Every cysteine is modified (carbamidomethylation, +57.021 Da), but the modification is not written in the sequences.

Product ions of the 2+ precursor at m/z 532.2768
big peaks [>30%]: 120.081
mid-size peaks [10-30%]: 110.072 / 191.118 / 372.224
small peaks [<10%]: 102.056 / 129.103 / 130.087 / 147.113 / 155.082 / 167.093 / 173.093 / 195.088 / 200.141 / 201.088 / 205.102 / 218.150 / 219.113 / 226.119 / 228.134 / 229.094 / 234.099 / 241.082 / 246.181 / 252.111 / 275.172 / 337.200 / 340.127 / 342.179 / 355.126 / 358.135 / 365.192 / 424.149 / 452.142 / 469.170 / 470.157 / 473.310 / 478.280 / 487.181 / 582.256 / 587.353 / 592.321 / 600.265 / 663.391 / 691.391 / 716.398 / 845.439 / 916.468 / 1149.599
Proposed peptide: FAEENNLVK (almost certain, 99%)
Theoretical neutral mass: 1062.5346 Da | Precursor mass error: +4.2 ppm | Intensity explained: 67% | Cleavages seen: 7 of 8 | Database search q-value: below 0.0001 | From protein: BMP family ABC transporter substrate-binding protein (FUT82_12460, A0AAE6M7N3) | Measured neutral mass: 1062.539 Da
Fragment matches: 102.056 is imm E, 120.081 is imm F, 129.103 is y1-18, 130.087 is y1-17, 147.113 is y1, 173.093 is internal-AE-28, 191.118 is a2, 200.141 is internal-NL-28, 201.088 is internal-AE, 219.113 is b2, 228.134 is internal-NL, 229.094 is internal-NN, 246.181 is y2, 340.127 is internal-ENN-18, 342.179 is internal-NNL, 358.135 is internal-ENN, 473.310 is y4, 487.181 is internal-EENN, 587.353 is y5, 716.398 is y6, 845.439 is y7, 916.468 is y8
Apparently also in the isolation window: HGGLLNVPGAK (2+), giving 195.088 is b2, 218.150 is y2, 252.111 is b3, 275.172 is y3, 365.192 is b4, 372.224 is y4, 478.280 is b5, 592.321 is b6, 691.391 is b7

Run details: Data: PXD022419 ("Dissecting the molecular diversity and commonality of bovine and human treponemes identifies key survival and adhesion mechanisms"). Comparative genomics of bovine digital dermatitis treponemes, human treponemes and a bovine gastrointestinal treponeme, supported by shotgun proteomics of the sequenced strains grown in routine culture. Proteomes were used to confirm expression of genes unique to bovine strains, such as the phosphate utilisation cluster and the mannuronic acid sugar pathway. Conditions of this sample: material: cell pellet. Proteolytic enzyme: trypsin. The data come from Q Exactive.